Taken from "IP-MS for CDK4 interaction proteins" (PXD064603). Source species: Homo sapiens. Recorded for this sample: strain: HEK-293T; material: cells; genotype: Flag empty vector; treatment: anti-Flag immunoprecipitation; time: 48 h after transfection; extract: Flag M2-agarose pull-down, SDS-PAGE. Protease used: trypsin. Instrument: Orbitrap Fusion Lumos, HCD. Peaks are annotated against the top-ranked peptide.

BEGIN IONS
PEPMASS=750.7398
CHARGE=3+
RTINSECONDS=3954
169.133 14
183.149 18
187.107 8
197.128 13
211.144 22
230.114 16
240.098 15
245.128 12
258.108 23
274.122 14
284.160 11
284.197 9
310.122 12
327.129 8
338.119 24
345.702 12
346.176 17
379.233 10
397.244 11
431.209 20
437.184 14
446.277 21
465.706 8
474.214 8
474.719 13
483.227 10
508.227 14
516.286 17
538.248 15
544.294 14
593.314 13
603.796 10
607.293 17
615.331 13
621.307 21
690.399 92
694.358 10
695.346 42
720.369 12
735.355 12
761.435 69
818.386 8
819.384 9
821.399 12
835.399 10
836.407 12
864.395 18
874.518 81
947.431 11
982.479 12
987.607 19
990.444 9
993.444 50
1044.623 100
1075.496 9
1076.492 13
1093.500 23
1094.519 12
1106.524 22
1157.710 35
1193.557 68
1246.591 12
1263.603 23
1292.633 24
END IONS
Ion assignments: y3 +WLK 446.277, y5 +PF 690.399, y5^2 345.702, y6 +A 761.435, y7 +I 874.518, y8 +I 987.607, y9 +G 1044.623, y10 +L 1157.710, b2 +YC[Propionamide] 338.119, b4 +IG 508.227, b5 +L 621.307, b6 +N 735.355, b7 +E 864.395, b9 +TQ 1093.500, b11 +LG 1263.603, b8-H2O 947.431, b9-H2O 1075.496, b11-NH3 1246.591, a2 310.122, a5 593.314, internal TQ 230.114, internal PF 245.128, internal IGL 284.197, internal PFW 431.209, internal PFWL 544.294
Proposed peptide: YC[Propionamide]IGLNETQLGIIAPFWLK
Confidence: 75%
Observed mass: 2249.198 Da